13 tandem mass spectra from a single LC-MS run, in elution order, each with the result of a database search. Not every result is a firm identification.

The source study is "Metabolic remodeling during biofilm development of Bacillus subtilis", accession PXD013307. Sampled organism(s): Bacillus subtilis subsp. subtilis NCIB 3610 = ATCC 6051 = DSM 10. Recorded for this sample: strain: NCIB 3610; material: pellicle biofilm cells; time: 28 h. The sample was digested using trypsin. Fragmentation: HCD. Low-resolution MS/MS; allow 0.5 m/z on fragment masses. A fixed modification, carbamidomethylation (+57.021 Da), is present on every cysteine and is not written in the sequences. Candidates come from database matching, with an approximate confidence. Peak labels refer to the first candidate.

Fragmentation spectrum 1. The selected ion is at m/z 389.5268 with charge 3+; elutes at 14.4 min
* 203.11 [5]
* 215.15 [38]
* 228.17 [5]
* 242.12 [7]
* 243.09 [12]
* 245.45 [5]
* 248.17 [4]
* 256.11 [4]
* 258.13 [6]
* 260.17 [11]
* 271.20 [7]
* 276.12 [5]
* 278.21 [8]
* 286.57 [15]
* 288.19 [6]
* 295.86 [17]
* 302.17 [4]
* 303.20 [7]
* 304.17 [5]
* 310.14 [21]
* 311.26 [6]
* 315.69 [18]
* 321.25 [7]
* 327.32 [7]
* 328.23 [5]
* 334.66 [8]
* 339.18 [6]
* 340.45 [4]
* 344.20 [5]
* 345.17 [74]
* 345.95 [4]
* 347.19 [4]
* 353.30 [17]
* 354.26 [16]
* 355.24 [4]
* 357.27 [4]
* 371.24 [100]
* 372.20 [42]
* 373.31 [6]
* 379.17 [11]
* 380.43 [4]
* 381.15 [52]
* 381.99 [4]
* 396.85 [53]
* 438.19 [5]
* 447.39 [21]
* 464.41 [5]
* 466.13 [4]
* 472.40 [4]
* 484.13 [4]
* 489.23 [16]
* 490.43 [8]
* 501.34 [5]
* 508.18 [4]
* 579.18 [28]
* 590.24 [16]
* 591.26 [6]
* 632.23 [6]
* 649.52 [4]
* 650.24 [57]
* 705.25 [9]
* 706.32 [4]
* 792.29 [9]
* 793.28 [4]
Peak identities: y2 +KR 303.20, y4 +VS 489.23, y5 +T 590.24, y5++ 295.86, y6 +D 705.25, y6++ 353.30, y7 +S 792.29, y7++ 396.85, y8++ +T 447.39, y5-H2O++ 286.57, y5 13C 591.26, y6 13C 706.32, y7 13C 793.28
Sequence: EGSTSDTVSKR
Est. probability: 0.99
Theoretical neutral mass: 1165.5575 Da | Error: +0.9 ppm | Backbone bonds with an ion: 6 of 10 | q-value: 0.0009 | Protein: Swarming motility protein SwrC (swrC, O31501) | Protein positions: 818-828 | Species: Bacillus subtilis

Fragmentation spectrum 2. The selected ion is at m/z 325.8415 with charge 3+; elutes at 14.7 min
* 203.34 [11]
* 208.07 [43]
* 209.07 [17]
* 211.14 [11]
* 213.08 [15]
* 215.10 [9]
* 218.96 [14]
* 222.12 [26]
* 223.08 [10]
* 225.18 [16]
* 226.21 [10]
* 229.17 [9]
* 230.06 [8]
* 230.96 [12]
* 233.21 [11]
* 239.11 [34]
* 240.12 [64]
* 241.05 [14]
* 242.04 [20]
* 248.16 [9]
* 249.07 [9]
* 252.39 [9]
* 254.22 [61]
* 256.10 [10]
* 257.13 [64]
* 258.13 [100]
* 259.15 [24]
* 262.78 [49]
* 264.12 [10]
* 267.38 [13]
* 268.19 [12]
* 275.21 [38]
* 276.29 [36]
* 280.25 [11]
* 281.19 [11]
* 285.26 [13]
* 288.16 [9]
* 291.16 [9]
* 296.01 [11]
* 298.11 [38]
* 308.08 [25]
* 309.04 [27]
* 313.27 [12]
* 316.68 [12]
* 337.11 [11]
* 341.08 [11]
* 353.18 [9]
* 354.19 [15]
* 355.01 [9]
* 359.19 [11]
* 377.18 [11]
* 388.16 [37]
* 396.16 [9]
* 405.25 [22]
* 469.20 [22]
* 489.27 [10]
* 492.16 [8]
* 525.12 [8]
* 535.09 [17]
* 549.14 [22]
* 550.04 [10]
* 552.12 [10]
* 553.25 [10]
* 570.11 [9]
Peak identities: y2 +QK 275.21, y3 +I 388.16, y4 +T 489.27, b2 +EK 258.13, y2-H2O 257.13, b2-H2O 240.12
Sequence: EKNDTIQK
Est. probability: 0.55
Other contenders: another sequence or form (0.45)

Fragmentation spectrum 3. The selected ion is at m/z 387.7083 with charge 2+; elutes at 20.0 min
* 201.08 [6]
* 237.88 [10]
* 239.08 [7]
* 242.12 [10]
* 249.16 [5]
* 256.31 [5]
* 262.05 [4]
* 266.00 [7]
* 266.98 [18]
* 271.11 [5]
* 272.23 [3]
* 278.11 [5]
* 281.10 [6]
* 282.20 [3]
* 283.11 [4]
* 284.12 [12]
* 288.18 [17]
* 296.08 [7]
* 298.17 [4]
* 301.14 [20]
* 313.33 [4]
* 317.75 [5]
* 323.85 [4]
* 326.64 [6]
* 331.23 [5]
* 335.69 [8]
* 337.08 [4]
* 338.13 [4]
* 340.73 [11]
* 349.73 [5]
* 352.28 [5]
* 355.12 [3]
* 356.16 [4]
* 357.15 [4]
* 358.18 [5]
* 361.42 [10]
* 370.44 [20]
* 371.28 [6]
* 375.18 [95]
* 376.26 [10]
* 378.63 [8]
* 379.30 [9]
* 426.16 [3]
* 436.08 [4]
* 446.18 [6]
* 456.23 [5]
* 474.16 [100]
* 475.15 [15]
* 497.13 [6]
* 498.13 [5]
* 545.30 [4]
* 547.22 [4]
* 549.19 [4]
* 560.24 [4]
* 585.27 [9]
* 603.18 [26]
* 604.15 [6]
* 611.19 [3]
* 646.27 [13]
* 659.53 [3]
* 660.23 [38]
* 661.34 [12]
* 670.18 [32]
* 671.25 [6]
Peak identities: y2 +IR 288.18, y3 +S 375.18, y4 +V 474.16, y4++ 237.88, y5 +E 603.18, y6 +G 660.23, b3 +NGE 301.14, y2-NH3 271.11, y3-H2O 357.15, y4-H2O 456.23, y5-H2O 585.27, b3-H2O 283.11, b3-NH3 284.12, y3 13C 376.26, y4 13C 475.15, y5 13C 604.15, y6 13C 661.34
Sequence: NGEVSIR
Est. probability: 0.90
Theoretical neutral mass: 773.4032 Da | Error: -1.4 ppm | Backbone bonds with an ion: 5 of 6 | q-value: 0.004 | Protein: Serine-protein kinase RsbW (rsbW, P17904) | Protein positions: 64-70 | Species: Bacillus subtilis

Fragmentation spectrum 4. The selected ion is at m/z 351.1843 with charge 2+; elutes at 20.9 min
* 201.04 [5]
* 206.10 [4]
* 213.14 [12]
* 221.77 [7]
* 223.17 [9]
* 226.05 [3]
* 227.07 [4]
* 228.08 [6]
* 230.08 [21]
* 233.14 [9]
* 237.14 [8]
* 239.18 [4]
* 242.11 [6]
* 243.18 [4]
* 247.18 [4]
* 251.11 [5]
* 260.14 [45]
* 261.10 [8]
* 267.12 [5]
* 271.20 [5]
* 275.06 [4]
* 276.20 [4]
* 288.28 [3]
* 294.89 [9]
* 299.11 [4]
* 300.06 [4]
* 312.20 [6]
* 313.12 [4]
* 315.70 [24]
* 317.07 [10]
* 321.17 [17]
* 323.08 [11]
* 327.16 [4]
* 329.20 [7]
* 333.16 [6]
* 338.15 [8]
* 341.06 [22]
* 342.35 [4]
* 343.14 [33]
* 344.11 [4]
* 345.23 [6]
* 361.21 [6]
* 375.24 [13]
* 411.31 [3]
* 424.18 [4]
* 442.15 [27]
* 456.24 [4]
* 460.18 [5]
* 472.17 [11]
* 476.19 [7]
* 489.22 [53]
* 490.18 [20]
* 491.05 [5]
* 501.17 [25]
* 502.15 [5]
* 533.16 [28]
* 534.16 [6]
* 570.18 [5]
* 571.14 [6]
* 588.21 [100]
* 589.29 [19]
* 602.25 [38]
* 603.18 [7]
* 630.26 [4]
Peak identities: no assignments
Sequence: no confident match

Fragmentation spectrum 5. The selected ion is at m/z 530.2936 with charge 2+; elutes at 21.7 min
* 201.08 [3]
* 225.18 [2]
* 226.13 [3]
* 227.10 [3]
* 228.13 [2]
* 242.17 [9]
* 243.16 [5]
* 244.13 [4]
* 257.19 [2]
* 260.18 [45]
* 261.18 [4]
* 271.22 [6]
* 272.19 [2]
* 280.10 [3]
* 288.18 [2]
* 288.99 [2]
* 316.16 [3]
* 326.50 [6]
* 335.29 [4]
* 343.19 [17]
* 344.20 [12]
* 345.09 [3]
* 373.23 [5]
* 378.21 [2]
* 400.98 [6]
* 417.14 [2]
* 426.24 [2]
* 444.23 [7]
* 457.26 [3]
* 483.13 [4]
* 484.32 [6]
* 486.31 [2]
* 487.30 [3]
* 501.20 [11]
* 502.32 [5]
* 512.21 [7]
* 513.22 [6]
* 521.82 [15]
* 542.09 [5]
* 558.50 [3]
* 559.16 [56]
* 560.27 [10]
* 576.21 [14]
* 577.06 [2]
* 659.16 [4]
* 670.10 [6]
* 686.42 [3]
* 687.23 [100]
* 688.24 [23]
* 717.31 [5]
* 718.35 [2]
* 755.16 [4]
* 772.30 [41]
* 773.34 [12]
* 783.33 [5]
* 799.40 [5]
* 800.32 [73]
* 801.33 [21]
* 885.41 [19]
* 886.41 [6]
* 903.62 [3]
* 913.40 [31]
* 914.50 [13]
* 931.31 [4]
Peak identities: y2 +LK 260.18, y3 +I 373.23, y4 +Q 501.20, y6 +TD 717.31, b2 +RA 228.13, b3 +D 343.19, b4 +T 444.23, b5 +D 559.16, b6 +Q 687.23, b7 +I 800.32, b8 +L 913.40, y2-H2O 242.17, y4-NH3 484.32, b4-H2O 426.24, b5-NH3 542.09, b7-NH3 783.33, a7 772.30, y8-H2O or a8 885.41, y4 13C 502.32, b5 13C 560.27, b6 13C 688.24, y6 13C 718.35, b7 13C 801.33, b8 13C 914.50
Sequence: RADTDQILK
Est. probability: 0.99
Theoretical neutral mass: 1058.5720 Da | Error: +0.6 ppm | Backbone bonds with an ion: 7 of 8 | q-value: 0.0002 | Protein: Alkaline phosphatase D (phoD, P42251) | Protein positions: 476-484 | Species: Bacillus subtilis

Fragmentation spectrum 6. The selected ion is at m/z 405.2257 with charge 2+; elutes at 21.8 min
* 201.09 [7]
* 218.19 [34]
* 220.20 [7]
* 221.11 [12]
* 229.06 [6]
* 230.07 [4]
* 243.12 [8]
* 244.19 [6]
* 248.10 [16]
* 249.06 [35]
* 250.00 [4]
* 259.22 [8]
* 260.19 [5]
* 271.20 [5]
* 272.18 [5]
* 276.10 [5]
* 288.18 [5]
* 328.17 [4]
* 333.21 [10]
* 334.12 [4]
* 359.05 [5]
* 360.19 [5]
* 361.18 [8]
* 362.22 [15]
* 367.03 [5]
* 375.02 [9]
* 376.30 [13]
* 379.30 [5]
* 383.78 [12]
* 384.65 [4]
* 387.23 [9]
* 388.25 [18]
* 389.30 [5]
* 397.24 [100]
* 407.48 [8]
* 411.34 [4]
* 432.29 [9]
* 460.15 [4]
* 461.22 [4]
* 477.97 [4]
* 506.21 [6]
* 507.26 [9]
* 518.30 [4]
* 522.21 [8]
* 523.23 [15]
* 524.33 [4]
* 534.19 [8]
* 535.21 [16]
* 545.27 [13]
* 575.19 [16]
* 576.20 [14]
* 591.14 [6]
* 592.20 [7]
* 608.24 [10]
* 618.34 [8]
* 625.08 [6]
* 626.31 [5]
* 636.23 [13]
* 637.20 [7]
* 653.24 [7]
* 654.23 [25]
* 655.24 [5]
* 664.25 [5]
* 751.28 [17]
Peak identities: no assignments
Sequence: unknown

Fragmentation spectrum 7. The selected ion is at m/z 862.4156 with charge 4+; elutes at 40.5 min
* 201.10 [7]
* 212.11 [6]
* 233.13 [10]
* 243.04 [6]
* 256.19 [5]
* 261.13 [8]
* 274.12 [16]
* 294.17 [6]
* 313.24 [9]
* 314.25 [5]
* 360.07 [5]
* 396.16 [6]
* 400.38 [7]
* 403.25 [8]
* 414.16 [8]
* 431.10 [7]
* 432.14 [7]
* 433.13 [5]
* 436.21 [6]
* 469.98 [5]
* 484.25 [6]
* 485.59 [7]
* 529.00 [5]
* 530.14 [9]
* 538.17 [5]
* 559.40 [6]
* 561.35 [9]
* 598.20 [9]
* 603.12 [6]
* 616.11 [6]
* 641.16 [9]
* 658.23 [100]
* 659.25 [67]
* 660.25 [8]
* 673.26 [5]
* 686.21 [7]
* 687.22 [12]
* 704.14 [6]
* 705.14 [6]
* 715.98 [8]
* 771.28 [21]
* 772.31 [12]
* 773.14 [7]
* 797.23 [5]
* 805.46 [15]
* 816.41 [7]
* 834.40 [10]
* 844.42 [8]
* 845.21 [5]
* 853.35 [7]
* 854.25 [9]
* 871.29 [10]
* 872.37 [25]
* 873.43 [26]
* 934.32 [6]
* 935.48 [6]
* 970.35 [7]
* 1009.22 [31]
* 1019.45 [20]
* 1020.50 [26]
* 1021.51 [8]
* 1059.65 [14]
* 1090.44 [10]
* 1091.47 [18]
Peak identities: y2 +FK 294.17, y3 +H 431.10, y16++ 1009.22, y17++ +T 1059.65, b9 871.29, b10 +V 970.35, b14++ 715.98, y3-NH3 414.16
Sequence: KAEEAGVDAVM(ox)LVTPYYNKPSQEGMYQHFK
Est. probability: 0.90
Theoretical neutral mass: 3445.6323 Da | Error: +0.3 ppm | Backbone bonds with an ion: 6 of 29 | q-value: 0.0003 | Protein: 4-hydroxy-tetrahydrodipicolinate synthase (dapA, Q04796) | Protein positions: 92-121 | Species: Bacillus subtilis

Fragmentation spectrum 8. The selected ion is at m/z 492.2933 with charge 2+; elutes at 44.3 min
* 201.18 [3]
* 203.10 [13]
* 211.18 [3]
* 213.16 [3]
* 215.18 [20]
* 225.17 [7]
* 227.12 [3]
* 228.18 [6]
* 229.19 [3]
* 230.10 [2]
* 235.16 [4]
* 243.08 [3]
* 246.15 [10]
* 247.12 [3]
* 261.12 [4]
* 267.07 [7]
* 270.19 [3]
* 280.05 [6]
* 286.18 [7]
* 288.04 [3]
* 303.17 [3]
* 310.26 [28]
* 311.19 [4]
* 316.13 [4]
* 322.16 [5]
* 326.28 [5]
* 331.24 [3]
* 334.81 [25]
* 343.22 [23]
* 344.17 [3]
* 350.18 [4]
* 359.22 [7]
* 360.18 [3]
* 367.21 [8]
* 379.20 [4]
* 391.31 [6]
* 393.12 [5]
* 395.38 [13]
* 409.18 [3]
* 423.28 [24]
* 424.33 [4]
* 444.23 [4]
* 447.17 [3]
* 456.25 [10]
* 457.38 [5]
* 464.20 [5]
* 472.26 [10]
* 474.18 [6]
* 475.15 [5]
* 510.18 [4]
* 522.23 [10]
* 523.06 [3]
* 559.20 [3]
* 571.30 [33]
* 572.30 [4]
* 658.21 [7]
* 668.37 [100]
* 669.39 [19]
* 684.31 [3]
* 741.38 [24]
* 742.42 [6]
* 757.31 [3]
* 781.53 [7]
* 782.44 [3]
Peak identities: y2 +VK 246.15, y3 +P 343.22, y4 +L 456.25, y5 +D 571.30, y6 +I 684.31, y7 +G 741.38, b2 +EL 243.08, b2-H2O 225.17, b5-H2O 510.18, a2 215.18, y5 13C 572.30, y7 13C 742.42
Sequence: ELGIDLPVK
Est. probability: 0.90
Theoretical neutral mass: 982.5699 Da | Error: +2.2 ppm | Backbone bonds with an ion: 6 of 8 | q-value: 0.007 | Protein: Surfactin synthase subunit 3 (srfAC, Q08787) | Protein positions: 1016-1024 | Species: Bacillus subtilis

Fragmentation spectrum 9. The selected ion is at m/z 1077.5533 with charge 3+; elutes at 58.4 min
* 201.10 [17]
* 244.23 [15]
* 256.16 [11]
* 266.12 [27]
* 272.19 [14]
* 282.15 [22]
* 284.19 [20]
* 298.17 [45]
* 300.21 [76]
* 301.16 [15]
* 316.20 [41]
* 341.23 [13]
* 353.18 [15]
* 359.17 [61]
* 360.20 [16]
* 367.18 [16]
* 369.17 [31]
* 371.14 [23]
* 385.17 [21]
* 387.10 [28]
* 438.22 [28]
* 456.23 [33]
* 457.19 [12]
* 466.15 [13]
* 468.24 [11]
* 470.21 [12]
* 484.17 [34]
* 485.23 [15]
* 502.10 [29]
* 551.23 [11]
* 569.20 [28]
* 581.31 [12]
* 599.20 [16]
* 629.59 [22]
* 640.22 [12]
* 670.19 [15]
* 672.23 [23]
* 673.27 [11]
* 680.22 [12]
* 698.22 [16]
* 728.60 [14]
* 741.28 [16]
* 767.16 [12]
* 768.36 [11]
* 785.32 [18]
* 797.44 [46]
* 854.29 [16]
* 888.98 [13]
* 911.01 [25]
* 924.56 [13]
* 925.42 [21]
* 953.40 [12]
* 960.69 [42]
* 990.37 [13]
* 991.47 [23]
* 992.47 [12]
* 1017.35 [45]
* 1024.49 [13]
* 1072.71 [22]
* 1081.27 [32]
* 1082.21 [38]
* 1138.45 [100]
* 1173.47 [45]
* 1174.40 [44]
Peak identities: y3 +LAR 359.17, y6 +PTD 672.23, y9 +CGT 990.37, y18++ 924.56, y21++ +ELA 1081.27, y23++ +AL 1173.47, b4 387.10, b5 +D 502.10, b6 +P 599.20, b8 +SV 785.32, y4-H2O 456.23, b3-H2O 282.15, b4-H2O 369.17, b5-H2O 484.17, a3 272.19, b3 or b6++ 300.21, y3 13C 360.20, y6 13C 673.27
Sequence: GELSDPSVTALELAAALHPTPAVCGTPTDLAR
Est. probability: 0.90
Theoretical neutral mass: 3229.6289 Da | Error: +2.8 ppm | Backbone bonds with an ion: 10 of 31 | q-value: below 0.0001 | Protein: Isochorismate synthase DhbC (dhbC, P45744) | Protein positions: 287-318 | Species: Bacillus subtilis

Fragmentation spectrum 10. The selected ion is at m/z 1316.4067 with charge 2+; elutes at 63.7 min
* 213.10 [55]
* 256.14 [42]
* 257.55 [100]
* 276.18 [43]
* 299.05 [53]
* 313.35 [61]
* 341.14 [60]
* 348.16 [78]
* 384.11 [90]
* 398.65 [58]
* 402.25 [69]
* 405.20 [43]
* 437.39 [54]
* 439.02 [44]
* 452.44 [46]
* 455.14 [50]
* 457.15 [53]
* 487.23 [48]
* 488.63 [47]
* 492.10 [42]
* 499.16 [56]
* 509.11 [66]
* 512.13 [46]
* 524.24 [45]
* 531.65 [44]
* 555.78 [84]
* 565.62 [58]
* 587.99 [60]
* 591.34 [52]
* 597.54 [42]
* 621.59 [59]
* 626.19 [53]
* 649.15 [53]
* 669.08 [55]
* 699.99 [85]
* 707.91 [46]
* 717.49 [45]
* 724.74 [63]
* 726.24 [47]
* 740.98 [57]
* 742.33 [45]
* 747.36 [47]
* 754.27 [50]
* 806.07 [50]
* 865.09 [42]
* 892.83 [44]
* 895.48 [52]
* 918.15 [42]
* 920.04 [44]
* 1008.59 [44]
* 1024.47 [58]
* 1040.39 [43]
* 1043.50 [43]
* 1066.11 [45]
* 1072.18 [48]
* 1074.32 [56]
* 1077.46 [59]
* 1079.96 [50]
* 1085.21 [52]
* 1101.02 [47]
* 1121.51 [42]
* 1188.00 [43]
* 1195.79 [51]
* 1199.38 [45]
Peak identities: no assignments
Sequence: unidentified

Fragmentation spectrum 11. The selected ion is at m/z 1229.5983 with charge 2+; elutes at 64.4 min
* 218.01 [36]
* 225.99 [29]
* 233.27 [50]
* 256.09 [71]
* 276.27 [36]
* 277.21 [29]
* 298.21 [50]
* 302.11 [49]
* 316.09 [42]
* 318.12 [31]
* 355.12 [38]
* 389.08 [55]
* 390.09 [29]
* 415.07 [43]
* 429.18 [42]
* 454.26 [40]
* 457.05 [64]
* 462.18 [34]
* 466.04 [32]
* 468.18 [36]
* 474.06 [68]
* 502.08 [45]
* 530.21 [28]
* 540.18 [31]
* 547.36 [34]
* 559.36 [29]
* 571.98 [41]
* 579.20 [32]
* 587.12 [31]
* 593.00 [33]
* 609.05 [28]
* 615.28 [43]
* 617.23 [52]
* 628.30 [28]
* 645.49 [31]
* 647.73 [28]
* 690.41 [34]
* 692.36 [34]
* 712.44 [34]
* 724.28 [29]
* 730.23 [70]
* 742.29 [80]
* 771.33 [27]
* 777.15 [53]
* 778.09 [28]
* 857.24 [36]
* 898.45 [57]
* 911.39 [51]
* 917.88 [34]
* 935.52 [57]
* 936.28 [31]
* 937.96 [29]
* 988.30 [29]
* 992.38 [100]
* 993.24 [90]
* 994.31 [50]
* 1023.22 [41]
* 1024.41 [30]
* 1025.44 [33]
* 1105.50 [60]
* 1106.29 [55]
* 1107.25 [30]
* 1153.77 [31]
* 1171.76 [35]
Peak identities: no assignments
Sequence: no peptide assigned

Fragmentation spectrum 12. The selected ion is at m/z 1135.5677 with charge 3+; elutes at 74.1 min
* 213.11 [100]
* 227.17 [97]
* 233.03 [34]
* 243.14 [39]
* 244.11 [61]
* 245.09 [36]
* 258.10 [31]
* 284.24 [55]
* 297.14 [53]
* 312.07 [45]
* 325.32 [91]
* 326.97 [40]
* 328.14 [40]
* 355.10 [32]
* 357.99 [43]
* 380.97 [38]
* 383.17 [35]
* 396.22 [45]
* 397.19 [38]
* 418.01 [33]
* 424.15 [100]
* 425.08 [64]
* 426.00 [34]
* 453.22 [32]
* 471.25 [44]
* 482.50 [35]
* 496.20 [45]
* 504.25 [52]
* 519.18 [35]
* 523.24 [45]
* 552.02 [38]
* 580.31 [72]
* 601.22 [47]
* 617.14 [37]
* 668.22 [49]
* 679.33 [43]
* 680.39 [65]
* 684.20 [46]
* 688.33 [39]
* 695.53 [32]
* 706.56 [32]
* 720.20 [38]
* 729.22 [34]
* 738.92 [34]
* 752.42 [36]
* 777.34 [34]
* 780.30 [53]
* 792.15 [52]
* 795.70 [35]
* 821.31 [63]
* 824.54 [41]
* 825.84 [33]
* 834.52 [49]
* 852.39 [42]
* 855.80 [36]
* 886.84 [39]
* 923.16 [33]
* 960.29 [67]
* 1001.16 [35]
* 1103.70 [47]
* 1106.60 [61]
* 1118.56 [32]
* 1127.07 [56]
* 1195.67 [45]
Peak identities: no assignments
Sequence: unidentified

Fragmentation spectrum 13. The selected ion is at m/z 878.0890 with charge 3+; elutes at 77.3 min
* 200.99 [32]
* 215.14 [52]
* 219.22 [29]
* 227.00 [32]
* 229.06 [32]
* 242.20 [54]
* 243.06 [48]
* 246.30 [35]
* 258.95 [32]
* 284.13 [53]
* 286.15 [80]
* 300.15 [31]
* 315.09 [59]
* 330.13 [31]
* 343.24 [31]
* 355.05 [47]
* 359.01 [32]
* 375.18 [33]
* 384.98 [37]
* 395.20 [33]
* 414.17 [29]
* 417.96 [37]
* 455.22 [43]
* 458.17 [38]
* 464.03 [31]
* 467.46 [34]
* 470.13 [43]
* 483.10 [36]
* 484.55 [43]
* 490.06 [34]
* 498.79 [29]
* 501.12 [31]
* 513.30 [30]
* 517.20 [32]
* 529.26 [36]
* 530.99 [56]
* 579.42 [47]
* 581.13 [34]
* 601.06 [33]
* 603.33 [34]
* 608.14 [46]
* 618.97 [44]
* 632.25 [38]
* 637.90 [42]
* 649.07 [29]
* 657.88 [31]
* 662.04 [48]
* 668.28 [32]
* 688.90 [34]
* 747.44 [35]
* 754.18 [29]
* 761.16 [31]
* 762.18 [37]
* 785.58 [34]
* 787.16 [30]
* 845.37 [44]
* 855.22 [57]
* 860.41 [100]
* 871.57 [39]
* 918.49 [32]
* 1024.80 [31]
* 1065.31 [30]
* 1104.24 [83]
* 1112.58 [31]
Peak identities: no assignments
Sequence: not identified